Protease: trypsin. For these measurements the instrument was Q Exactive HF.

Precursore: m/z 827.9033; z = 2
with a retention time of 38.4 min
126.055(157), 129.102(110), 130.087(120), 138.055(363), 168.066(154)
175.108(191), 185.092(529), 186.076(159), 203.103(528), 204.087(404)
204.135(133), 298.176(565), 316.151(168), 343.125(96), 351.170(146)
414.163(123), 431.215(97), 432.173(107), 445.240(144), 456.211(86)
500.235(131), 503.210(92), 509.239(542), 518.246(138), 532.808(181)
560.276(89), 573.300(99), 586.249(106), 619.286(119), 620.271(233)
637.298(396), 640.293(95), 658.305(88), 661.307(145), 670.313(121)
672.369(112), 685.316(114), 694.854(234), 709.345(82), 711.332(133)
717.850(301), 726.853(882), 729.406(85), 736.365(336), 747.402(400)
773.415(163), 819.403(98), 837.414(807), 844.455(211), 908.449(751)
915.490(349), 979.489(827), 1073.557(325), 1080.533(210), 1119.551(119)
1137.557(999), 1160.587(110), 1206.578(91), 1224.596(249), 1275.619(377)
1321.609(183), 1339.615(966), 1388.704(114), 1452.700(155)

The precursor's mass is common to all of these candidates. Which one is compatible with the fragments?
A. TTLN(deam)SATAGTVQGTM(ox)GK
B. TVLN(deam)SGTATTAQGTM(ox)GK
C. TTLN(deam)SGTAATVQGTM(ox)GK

Best fit: C
Ion matches (b and y): 15 for A, 4 for B and 18 for C.

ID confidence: 99%
Peak assignments: {"y1-H2O": 129.102, "y1-NH3": 130.087, "a2": 175.108, "b2-H2O": 185.092, "b2": 203.103, "y2": 204.135, "b3-H2O": 298.176, "LN(deam)S internal": 316.151, "y3": 351.170, "b4": 431.215, "y5-CH4SO": 445.240, "b5-H2O": 500.235, "y5": 509.239, "b5": 518.246, "y12-H2O^2": 560.276, "y6-CH4SO": 573.300, "y6-H2O": 619.286, "y6-NH3": 620.271, "y6": 637.298, "b7-H2O": 658.305, "y14-H2O^2": 661.307, "y14^2": 670.313, "y7-CH4SO": 672.369, "y15-CH4SO^2": 694.854, "y15-H2O^2": 717.850, "y15^2": 726.853, "y7": 736.365, "y8-CH4SO": 773.415, "y8": 837.414, "y9-CH4SO": 844.455, "y9": 908.449, "y10-CH4SO": 915.490, "y10": 979.489, "y12-CH4SO": 1073.557, "y11": 1080.533, "y12-H2O": 1119.551, "y12": 1137.557, "y13-CH4SO": 1160.587, "y13-H2O": 1206.578, "y13": 1224.596, "y14-CH4SO": 1275.619, "y14-H2O": 1321.609, "y14": 1339.615, "y15-CH4SO": 1388.704, "y15": 1452.700}